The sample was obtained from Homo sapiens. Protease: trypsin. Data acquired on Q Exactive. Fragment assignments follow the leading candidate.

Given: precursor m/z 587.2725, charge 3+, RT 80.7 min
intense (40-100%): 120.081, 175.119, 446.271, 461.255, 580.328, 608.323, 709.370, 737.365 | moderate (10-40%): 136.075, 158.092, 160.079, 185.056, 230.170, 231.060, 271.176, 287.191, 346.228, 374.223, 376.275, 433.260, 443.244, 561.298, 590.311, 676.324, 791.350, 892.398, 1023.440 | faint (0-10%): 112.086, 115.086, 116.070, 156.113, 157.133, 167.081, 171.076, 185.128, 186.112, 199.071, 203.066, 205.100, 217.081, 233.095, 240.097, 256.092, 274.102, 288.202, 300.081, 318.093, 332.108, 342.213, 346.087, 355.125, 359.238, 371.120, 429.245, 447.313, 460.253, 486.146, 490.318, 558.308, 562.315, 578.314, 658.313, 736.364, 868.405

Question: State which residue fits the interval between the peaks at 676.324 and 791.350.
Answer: gap=115.026; residue=aspartate (D); residue mass=115.027

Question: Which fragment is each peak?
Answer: 112.086 = imm(R-NH3) | 120.081 = imm(F) | 157.133 = internal AI-CO | 158.092 = y1-NH3 | 175.119 = y1 | 185.056 = internal DS-H2O | 185.128 = internal AI | 199.071 = internal TD-H2O | 203.066 = internal DS | 205.100 = internal MT-CO | 217.081 = internal TD | 230.170 = tag ion | 231.060 = internal DD | 233.095 = internal MT | 256.092 = internal DSA-H2O | 271.176 = y2-NH3 | 274.102 = internal DSA | 287.191 = b1 | 288.202 = y2 | 300.081 = internal DDS-H2O | 318.093 = internal DDS | 332.108 = internal TDD | 342.213 = y3-NH3 | 346.087 = internal DDD | 346.228 = a2 | 359.238 = y3 | 374.223 = b2 | 429.245 = y4-NH3 | 433.260 = a3 | 443.244 = b3-H2O | 446.271 = y4 | 461.255 = b3 | 561.298 = y5 | 580.328 = a4 | 590.311 = b4-H2O | 608.323 = b4 | 658.313 = y6-H2O | 676.324 = y6 | 709.370 = a5 | 737.365 = b5 | 791.350 = y7 | 868.405 = b6 | 892.398 = y8 | 1023.440 = y9

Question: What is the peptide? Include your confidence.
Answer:
1. (tmt)-GSSFEMTDDDSAIR [99%]

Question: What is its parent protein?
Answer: ATP-dependent RNA helicase DHX30 (DHX30, Q7L2E3), residues 224 to 237.